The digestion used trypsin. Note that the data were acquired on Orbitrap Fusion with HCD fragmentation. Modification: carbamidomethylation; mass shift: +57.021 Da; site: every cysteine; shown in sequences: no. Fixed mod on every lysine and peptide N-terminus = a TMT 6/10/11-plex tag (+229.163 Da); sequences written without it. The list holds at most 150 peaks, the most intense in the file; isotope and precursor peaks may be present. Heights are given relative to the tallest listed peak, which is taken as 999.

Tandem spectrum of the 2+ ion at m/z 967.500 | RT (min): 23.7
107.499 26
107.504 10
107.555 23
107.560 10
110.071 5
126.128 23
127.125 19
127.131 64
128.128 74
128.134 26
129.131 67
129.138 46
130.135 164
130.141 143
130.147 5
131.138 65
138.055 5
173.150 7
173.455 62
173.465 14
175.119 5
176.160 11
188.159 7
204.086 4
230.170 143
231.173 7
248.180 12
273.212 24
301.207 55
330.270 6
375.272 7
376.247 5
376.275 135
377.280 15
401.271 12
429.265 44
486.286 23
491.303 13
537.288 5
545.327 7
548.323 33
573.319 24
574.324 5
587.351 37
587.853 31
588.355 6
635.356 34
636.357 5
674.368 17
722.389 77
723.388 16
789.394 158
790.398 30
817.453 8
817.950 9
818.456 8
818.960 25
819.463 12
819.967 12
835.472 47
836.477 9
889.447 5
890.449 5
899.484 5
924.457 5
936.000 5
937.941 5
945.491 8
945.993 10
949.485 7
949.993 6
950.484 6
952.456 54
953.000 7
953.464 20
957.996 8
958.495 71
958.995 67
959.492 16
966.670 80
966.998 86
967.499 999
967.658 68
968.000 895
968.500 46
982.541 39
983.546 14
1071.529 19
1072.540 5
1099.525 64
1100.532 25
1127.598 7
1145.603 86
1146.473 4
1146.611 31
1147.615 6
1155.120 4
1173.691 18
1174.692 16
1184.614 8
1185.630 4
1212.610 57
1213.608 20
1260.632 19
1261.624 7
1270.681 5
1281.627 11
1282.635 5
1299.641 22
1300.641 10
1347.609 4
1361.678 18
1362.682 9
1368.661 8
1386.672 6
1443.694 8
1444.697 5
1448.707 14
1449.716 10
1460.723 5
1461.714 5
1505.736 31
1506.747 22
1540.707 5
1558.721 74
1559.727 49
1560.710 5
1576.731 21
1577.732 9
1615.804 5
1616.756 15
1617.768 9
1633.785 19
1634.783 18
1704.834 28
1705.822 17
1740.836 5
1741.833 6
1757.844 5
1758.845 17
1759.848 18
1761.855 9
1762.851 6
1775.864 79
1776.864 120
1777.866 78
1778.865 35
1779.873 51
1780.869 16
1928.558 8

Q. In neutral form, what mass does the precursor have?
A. With 1.00728 as the proton mass, (m/z − 1.00728) × 2 = 1932.985 Da.

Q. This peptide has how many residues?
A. A total of 14 residues.

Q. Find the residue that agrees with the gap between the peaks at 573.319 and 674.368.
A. The gap is 101.049, which matches threonine (T), residue mass 101.048.

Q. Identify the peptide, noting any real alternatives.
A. AQGSTDYFLSSGDK (prob. 0.99)

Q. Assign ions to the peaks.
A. 126.128: tag reporter, 127.125: tag reporter, 127.131: tag reporter, 128.128: tag reporter, 128.134: tag reporter, 129.131: tag reporter, 129.138: tag reporter, 130.135: tag reporter, 130.141: tag reporter, 130.147: tag reporter, 131.138: tag reporter, 230.170: intact tag, 231.173: intact tag iso1, 273.212: a1+, 301.207: b1+, 376.275: y1+, 377.280: y1+ iso1, 401.271: a2+, 429.265: b2+, 486.286: b3+, 491.303: y2+, 545.327: a4+, 548.323: y3+, 573.319: b4+, 574.324: b4+ iso1, 635.356: y4+, 636.357: y4+ iso1, 674.368: b5+, 722.389: y5+, 723.388: y5+ iso1, 789.394: b6+, 790.398: b6+ iso1, 817.453: y6-H2O+, 818.456: y6-H2O+ iso1, 835.472: y6+, 836.477: y6+ iso1, 924.457: a7+, 952.456: b7+, 953.464: b7+ iso1, 958.495: precursor-H2O++, 958.995: precursor-H2O++ iso1, 959.492: precursor-H2O++ iso2, 967.499: precursor++, 968.000: precursor++ iso1, 968.500: precursor++ iso2, 982.541: y7+, 983.546: y7+ iso1, 1071.529: a8+, 1072.540: a8+ iso1, 1099.525: b8+, 1100.532: b8+ iso1, 1127.598: y8-H2O+, 1145.603: y8+, 1146.611: y8+ iso1, 1147.615: y8+ iso2, 1184.614: a9+, 1212.610: b9+, 1213.608: b9+ iso1, 1260.632: y9+, 1281.627: b10-H2O+, 1282.635: b10-H2O+ iso1, 1299.641: b10+, 1300.641: b10+ iso1, 1361.678: y10+, 1362.682: y10+ iso1, 1368.661: b11-H2O+, 1386.672: b11+, 1443.694: b12+, 1444.697: b12+ iso1, 1448.707: y11+, 1449.716: y11+ iso1, 1505.736: y12+, 1506.747: y12+ iso1, 1540.707: b13-H2O+, 1558.721: b13+, 1559.727: b13+ iso1, 1616.756: y13-NH3+, 1617.768: y13-NH3+ iso1, 1633.785: y13+, 1634.783: y13+ iso1

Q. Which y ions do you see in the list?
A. y1, y2, y3, y4, y5, y6, y7, y8, y9, y10, y11, y12 and y13.